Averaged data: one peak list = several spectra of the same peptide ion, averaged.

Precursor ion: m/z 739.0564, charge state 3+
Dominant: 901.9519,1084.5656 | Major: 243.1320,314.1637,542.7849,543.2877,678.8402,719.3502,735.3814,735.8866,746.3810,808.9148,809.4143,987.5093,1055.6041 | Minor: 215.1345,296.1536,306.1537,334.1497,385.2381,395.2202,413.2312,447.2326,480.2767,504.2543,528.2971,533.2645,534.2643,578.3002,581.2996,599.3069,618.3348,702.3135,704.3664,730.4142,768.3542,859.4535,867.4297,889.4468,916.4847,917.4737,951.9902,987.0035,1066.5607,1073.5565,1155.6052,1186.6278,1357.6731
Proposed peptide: EIAVWFLSNAPAGEIHYVAK (very strong)
PTMs: none
Calculated mass: 2214.1473 Da
Intensity explained: 77%
Cleavages seen: 12 of 19
Assignments:
m/z 480.2767: y4
m/z 730.4142: y6
m/z 916.4847: y8
m/z 987.5093: y9
m/z 1084.5656: y10
m/z 542.7849: y10(2+)
m/z 1155.6052: y11
m/z 578.3002: y11(2+)
m/z 678.8402: y13(2+)
m/z 735.3814: y14(2+)
m/z 808.9148: y15(2+)
m/z 901.9519: y16(2+)
m/z 987.0035: y18(2+)
m/z 243.1320: b2
m/z 314.1637: b3
m/z 413.2312: b4
m/z 599.3069: b5
m/z 746.3810: b6
m/z 859.4535: b7
m/z 1066.5607: y10-H2O
m/z 534.2643: y10-NH3(2+)
m/z 296.1536: b3-H2O
m/z 395.2202: b4-H2O
m/z 581.2996: b5-H2O
m/z 215.1345: a2
m/z 385.2381: a4
m/z 306.1537: int. WF-CO
m/z 334.1497: int. WF
m/z 447.2326: int. WFL
m/z 504.2543: int. AVWF
m/z 543.2877: y10(2+) M+1
m/z 735.8866: y14(2+) M+1
m/z 809.4143: y15(2+) M+1
m/z 917.4737: y8 M+1

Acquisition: Source species: Zea mays. Fragment ions were generated by CID.